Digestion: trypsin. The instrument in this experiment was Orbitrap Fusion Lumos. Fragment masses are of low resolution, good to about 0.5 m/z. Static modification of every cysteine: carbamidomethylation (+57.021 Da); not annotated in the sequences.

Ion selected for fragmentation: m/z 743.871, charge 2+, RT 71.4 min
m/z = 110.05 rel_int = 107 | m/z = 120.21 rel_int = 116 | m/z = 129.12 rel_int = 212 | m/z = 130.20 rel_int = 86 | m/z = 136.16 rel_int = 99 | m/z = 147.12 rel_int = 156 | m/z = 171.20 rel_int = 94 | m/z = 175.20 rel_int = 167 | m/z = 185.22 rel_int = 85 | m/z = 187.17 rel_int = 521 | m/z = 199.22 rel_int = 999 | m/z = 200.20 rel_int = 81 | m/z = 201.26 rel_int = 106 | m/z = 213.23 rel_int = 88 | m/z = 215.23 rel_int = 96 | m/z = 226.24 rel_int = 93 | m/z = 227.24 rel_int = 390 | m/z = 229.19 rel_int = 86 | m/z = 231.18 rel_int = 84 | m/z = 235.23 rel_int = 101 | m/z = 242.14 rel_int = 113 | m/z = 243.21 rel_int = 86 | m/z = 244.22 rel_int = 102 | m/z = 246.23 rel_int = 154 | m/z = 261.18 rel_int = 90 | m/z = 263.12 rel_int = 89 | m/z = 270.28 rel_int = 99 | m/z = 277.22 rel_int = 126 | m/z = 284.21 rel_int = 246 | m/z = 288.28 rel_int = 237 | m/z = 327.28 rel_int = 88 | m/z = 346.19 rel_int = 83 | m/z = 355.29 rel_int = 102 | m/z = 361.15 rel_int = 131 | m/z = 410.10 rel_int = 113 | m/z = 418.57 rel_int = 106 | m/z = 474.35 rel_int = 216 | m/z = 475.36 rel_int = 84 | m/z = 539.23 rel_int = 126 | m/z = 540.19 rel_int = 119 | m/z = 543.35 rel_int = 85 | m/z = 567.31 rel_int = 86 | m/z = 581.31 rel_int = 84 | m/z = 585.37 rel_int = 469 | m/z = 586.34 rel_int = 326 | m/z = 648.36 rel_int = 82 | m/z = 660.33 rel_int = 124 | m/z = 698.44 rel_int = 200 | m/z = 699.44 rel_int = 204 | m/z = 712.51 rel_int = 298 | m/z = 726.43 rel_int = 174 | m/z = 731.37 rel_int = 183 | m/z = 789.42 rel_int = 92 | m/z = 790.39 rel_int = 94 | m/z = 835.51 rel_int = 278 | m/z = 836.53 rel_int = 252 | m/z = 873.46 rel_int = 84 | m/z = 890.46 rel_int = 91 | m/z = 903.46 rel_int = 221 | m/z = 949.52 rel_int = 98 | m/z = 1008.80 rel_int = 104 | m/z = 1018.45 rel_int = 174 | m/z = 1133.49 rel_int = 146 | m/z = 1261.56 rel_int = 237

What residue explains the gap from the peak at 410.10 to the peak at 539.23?
It works out to 129.13, which fits glutamate (E) (residue mass 129.04).

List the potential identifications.
DFM[+15.9949]ELHLPAELR
Conf.: almost certain, 99%

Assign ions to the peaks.
110.05 = H immonium, 120.21 = F immonium, 175.20 = y_1, 235.23 = a_2, 263.12 = b_2, 270.28 = y_2-H2O, 288.28 = y_2, 410.10 = b_3, 418.57 = y_7²⁺, 539.23 = b_4, 585.37 = y_5, 698.44 = y_6, 789.42 = b_6, 835.51 = y_7

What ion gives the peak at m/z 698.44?
The peak at m/z 698.44 belongs to y_6, i.e. the last 6 residues (LPAELR), charge 1+.

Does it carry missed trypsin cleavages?
Zero missed sites.

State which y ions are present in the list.
y1, y2, y5, y6 and y7.

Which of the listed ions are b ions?
b2, b3, b4 and b6.